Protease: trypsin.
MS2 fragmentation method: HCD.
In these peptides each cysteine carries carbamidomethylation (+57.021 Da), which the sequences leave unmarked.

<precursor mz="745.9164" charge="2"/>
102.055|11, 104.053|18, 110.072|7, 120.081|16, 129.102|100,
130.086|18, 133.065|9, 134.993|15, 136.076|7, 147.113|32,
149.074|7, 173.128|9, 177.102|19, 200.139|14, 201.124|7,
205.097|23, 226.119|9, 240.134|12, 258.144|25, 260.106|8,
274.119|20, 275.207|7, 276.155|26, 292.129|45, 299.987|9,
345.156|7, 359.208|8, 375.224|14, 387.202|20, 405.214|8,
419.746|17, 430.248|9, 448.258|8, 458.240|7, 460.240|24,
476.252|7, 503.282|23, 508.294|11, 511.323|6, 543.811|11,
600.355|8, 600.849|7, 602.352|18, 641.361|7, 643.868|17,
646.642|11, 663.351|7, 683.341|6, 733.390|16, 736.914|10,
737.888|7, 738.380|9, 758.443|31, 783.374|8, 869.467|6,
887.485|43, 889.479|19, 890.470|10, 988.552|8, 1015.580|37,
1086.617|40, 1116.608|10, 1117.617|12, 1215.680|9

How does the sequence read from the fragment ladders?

For precursor m/z 745.9164 and charge 2+: neutral mass 1489.818 Da.

In the y series, reading runs from the C-terminus and begins at water plus a proton (19.018):
y1 147.113: +128.095 = K
y2 276.155: +129.042 = E
y3 375.224: +99.069 = V
y? 503.282: +128.058 = perhaps Q, or A + G (order unknown)
y? 602.352: +99.070 = V
y? 758.443: +156.091 = perhaps R, or G + V (order unknown)
y? 887.485: +129.042 = E
y? 1015.580: +128.095 = K
y? 1086.617: +71.037 = A
Last y ion to whole peptide (MH+): 404.21 = a stretch of undetermined residues

b ions read from the N-terminal end; the starting point is a proton (1.007):
b2 205.097: +204.090 = perhaps F + G (order unknown)
b3 292.129: +87.032 = S
b4 405.214: +113.085 = L/I
b5 476.252: +71.038 = A
b7 733.390: +257.138 = perhaps E + K, or R + T (order unknown)
b? 889.479: +156.089 = perhaps R, or G + V (order unknown)
b? 988.552: +99.073 = V
b? 1116.608: +128.056 = perhaps Q, or A + G (order unknown)
b? 1215.680: +99.072 = V
Mass difference, last b ion to MH+ minus H2O: 257.13 = perhaps A + W, or E + K, or R + T (order unknown)

The steps fix [gap 204.090]SLAKE[gap 156.089]V[gap 128.056]VEK, where a mass stands for residues that they leave open. Mass does not tell L from I, so L stands for either.

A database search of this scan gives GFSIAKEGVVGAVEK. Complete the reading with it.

204.090 Da is GF, whose residues add up to 204.090.
156.089 Da is GV, whose residues add up to 156.090.
128.056 Da is GA, whose residues add up to 128.059.
Calculated mass 1489.814 Da; observed 1489.818 Da.

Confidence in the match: confident, 99%
Annotated peaks: 102.055 imm. E; 120.081 imm. F; 129.102 y1-18; 130.086 y1-17; 147.113 y1; 173.128 int SI-28; 177.102 a2; 200.139 int AK; 201.124 int SI; 205.097 b2; 258.144 y2-18; 274.119 b3-18; 276.155 y2; 292.129 b3; 375.224 y3; 387.202 b4-18; 405.214 b4; 448.258 a5; 458.240 b5-18; 476.252 b5; 503.282 y5; 508.294 y10^2; 543.811 y11^2; 600.355 y12^2; 602.352 y6; 643.868 y13^2; 733.390 b7; 736.914 precursor-18^2; 758.443 y8; 869.467 y9-18; 887.485 y9; 889.479 b9; 988.552 b10; 1015.580 y10; 1086.617 y11; 1116.608 b12; 1117.617 b12+i; 1215.680 b13